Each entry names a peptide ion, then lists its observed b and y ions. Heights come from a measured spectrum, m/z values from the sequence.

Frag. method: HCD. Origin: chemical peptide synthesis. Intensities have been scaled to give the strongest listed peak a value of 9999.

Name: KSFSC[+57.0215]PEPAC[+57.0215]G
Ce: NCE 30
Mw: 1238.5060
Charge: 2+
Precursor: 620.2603
# m/e	intensity	assignment
216.134	118	b2
236.070	9999	y2
305.636	34	b5++
307.107	604	y3
354.163	120	b6++
363.203	445	b3
404.160	5390	y4
418.684	804	b7++
450.235	349	b4
467.210	965	b8++
502.729	435	b9++
533.202	84	y5
582.744	302	b10++
610.265	1929	b5
630.255	962	y6
707.318	152	b6
790.286	209	y7
836.361	4997	b7
933.413	162	b8
1004.451	4536	b9
END

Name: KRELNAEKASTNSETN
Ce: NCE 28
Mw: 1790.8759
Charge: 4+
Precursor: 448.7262
# m/e	intensity	assignment
133.061	9999	y1
234.108	1606	y2
285.203	78	b2
321.190	228	b5++
356.709	332	b6++
410.226	130	b11+++
414.246	87	b3
421.230	575	b7++
448.241	1319	b12+++
477.251	2473	b13+++
485.277	531	b8++
520.266	1946	b14+++
520.796	680	b9++
553.948	1810	b15+++
564.312	475	b10++
614.836	700	b11++
641.373	293	b5
671.857	3698	b12++
712.410	184	b6
715.373	4189	b13++
779.895	4182	b14++
841.453	665	b7
END

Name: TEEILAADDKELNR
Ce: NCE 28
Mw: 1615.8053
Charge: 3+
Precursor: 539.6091
# m/e	intensity	assignment
175.119	506	y1
231.098	5117	b2
289.162	192	y2
330.195	193	y5++
360.140	2106	b3
387.709	908	y6++
402.246	399	y3
445.222	507	y7++
473.224	554	b4
480.741	1473	y8++
516.259	4548	y9++
531.289	707	y4
572.801	5956	y10++
586.308	191	b5
629.344	3669	y11++
657.345	211	b6
693.865	9999	y12++
758.386	1758	y13++
774.410	347	y6
889.437	526	y7
960.474	564	y8
1031.512	770	y9
1144.596	222	y10
END

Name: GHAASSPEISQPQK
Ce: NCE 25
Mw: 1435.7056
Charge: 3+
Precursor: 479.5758
# m/e	intensity	assignment
147.113	1695	y1
195.088	741	b2
266.125	721	b3
275.171	375	y2
294.161	350	y5++
304.643	2063	b7++
337.162	859	b4
350.703	1278	y6++
369.164	1752	b8++
372.224	6440	y3
424.194	925	b5
425.706	811	b9++
463.751	5829	y8++
500.283	902	y4
511.226	7333	b6
586.301	339	y11++
587.315	9999	y5
608.279	752	b7
700.399	5961	y6
737.321	8656	b8
829.441	1316	y7
850.405	576	b9
926.494	218	y8
1065.496	199	b11
END

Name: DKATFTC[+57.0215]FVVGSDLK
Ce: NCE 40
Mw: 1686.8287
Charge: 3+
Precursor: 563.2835
# m/e	intensity	assignment
147.113	9618	y1
244.129	1506	b2
260.197	8046	y2
315.166	759	b3
375.224	1468	y3
416.214	934	b4
462.256	1382	y4
519.277	8788	y5
563.282	1810	b5
563.284	1810	y10++
618.346	9999	y6
664.330	1036	b6
717.414	2954	y7
824.361	1549	b7
864.483	1190	y8
971.429	787	b8
END